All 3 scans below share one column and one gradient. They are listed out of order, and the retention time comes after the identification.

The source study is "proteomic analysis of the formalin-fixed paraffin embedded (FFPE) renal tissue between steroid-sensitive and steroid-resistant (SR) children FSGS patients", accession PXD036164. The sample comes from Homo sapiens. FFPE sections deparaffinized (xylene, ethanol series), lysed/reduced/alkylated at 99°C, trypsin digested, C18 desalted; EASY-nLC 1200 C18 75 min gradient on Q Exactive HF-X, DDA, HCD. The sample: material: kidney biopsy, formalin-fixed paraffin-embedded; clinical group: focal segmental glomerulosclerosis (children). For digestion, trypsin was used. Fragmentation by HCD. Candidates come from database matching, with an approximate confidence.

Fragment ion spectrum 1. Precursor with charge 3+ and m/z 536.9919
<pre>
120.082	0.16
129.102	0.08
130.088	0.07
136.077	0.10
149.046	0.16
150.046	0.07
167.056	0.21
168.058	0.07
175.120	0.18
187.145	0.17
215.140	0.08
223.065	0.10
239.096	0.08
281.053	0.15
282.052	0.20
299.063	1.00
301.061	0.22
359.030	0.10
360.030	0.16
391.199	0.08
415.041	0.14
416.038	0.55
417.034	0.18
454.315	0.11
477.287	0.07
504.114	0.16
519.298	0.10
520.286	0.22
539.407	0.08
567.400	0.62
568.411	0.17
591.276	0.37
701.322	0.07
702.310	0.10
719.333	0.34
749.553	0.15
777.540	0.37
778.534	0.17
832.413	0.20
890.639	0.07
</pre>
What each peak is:
175.120,y_1
391.199,y_3
591.276,y_5
719.333,y_6
832.413,y_7
454.315,b_4
567.400,b_5
777.540,b_7
701.322,y_6-H2O
702.310,y_6-NH3
539.407,a_5
Peptide: RIALLPLLQAETDR (confident, 99%)
tR = 58.7 min

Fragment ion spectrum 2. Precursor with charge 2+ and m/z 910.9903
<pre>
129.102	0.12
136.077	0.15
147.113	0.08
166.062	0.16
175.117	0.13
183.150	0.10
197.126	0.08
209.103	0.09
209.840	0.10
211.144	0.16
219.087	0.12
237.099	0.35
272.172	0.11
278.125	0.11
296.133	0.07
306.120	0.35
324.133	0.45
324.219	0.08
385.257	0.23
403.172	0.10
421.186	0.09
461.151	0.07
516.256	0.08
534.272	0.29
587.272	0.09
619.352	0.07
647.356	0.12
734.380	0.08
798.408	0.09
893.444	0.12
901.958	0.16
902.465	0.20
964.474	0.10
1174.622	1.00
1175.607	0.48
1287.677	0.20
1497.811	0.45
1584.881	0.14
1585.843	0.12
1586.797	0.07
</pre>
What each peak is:
175.117,y_1
272.172,y_2
385.257,y_3
734.380,y_6
964.474,y_8
1174.622,y_10
1287.677,y_11
1497.811,y_13
1584.881,y_14
166.062,b_1
237.099,b_2
324.133,b_3
421.186,b_4
534.272,b_5
647.356,b_6
219.087,b_2-H2O
306.120,b_3-H2O
403.172,b_4-H2O
516.256,b_5-H2O
209.103,a_2
296.133,a_3
901.958,parent-H2O 2+
902.465,parent-NH3 2+
183.150,PI-CO internal
211.144,PI internal
Peptide: [+27.9949]-HASPILPITEFSDIPR (fairly confident, 90%)
tR = 66.9 min

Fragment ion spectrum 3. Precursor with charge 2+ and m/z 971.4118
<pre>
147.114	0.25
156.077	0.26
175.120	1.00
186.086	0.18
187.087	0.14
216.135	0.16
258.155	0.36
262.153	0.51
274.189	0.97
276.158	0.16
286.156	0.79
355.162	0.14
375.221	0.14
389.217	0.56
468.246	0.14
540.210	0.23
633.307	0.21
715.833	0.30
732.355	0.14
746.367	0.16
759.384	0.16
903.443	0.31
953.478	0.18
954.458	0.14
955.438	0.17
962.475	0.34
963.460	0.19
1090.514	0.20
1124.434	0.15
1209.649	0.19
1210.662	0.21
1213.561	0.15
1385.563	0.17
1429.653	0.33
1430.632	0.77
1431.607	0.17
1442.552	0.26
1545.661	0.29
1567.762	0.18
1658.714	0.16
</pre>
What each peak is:
175.120,y_1
274.189,y_2
389.217,y_3
540.210,y_4
1124.434,y_8
1385.563,y_11
1442.552,y_12
186.086,b_2
955.438,b_10
Peptide: NANSLGGGFHC[+57.0215]WTC[+47.9847]DVR (fairly confident, 90%)
tR = 34.2 min